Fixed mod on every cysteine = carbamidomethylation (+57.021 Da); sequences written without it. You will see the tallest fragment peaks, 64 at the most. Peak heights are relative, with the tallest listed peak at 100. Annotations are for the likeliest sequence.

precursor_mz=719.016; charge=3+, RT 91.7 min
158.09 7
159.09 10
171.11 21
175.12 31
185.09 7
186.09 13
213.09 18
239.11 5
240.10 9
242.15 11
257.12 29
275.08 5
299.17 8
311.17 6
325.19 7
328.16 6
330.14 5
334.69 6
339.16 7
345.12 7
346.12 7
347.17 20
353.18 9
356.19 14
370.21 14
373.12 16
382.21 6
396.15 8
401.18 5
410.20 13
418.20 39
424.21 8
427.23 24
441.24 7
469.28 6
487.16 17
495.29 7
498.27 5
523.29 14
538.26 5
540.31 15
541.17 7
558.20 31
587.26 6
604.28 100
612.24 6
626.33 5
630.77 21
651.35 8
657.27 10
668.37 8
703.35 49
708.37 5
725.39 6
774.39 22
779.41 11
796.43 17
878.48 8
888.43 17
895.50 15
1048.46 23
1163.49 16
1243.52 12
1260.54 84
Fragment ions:
y5	604.28
y11	1260.54
y6	703.35
y4	418.20
y1	175.12
PDCNA internal	558.20
QQ internal	257.12
b5	427.23
y9	1048.46
y7	774.39
y11++	630.77
b2	171.11
y3	347.17
PD internal	213.09
y8	888.43
PDCN internal	487.16
b8	796.43
y10	1163.49
PDC internal	373.12
b9	895.50
b6	540.31
b4	356.19
LQQ internal	370.21
b6-NH3	523.29
b5-NH3	410.20
AN internal	186.09
y11-NH3	1243.52
b8-NH3	779.41
b3	242.15
W immonium	159.09
PDCNAV internal	657.27
b7-NH3	651.35
b7	668.37
b9-NH3	878.48
NAL internal	299.17
CNA internal	346.12
PD-CO internal	185.09
y1-NH3	158.09
b4-NH3	339.16
QVP internal	325.19
LQQV internal	469.28
y5-NH3	587.26
y3-NH3	330.14
CN internal	275.08
y4-NH3	401.18
Potential peptides:
#1 AVANALQQVPDCNAVWAGDR (0.99)
Mods: only the fixed ones; Monoisotopic mass: 2154.0276 Da; Intensity explained: 87%; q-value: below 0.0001; Protein match: Acetyltransferase component of pyruvate dehydrogenase complex (pdhC, Q5LR87); Measured neutral mass: 2154.026 Da; Order not shown by the fragments: A1-V2, G18-D19

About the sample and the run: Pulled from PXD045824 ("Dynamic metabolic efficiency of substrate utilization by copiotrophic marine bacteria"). Species in the dataset: Alteromonas macleodii and Ruegeria pomeroyi DSS-3. Conditions of this sample: strain: DSS-3; material: cells; medium: glucose + acetate. Enzyme: trypsin. MS used: Orbitrap Fusion.